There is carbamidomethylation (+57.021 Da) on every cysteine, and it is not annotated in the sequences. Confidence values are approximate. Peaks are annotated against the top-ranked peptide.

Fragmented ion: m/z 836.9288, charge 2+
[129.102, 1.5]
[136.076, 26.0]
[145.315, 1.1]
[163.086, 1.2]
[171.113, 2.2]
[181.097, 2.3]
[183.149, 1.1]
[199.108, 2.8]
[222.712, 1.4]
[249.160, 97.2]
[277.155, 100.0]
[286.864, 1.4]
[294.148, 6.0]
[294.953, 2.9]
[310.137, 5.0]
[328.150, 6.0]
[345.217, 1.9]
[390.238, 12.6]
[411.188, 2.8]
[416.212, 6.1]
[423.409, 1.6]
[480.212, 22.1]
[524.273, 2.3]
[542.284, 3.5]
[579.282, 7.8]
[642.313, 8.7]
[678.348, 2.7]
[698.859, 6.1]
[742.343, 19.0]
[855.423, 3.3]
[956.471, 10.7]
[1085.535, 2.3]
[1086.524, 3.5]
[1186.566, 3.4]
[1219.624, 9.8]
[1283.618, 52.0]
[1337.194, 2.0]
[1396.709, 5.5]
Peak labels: 277.155 b2; 249.160 a2; 1283.618 y11; 136.076 Y immonium; 480.212 y4; 742.343 y6; 390.238 b3; 956.471 y8; 1219.624 y11-CH4SO; 642.313 y11^2+; 579.282 y5; 698.859 y12^2+; 416.212 y4-CH4SO; 328.150 internal PTE; 294.148 y2; 1396.709 y12; 310.137 internal PTE-H2O; 542.284 internal PTETI; 1186.566 y10; 855.423 y7; 199.108 internal PT; 678.348 y6-CH4SO; 181.097 internal PT-H2O; 171.113 internal PT-CO; 129.102 y1-H2O
Candidates:
1. YILPTETIYVGEM[Oxidation]K (confident)
Formula: C77H121N15O24S
Calculated monoisotopic mass: 1671.8430 Da
Intensity explained: 94%
Species: Homo sapiens
Order not fixed by the main ion series: Y1-I2, T5-E6, G11-E12, M13-K14

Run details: Sample from Homo sapiens. The peptides result from digestion with trypsin. Method used for fragmentation: HCD.